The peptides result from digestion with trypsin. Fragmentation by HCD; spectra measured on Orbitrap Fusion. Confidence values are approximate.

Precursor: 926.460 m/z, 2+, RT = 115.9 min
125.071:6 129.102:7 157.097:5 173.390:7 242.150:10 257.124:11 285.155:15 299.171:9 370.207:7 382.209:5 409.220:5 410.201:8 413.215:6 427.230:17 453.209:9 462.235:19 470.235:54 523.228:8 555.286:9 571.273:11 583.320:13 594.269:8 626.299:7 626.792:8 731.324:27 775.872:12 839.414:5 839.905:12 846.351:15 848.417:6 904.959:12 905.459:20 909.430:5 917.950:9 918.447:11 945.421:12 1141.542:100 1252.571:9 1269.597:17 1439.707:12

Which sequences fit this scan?
1. (+43.01)-LQQGLQPVVDHATC(+57.02)SR - 90%

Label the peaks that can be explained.
129.10 -> a1, 157.10 -> b1, 242.15 -> LQ internal, 257.12 -> QQ internal, 285.16 -> b2, 299.17 -> QGL internal, 413.22 -> b3, 427.23 -> QQGL internal, 453.21 -> b4-NH3, 470.24 -> b4, 523.23 -> y4, 571.27 -> y10^2, 583.32 -> b5, 594.27 -> y5, 626.30 -> y11-H2O^2, 626.79 -> y11-NH3^2, 731.32 -> y6, 775.87 -> y14-NH3^2, 839.91 -> y15-NH3^2, 846.35 -> y7, 848.42 -> y15^2, 917.95 -> prec-NH3^2, 918.45 -> prec-NH3^2 M+1, 945.42 -> y8, 1141.54 -> y10, 1252.57 -> y11-NH3, 1269.60 -> y11, 1439.71 -> y13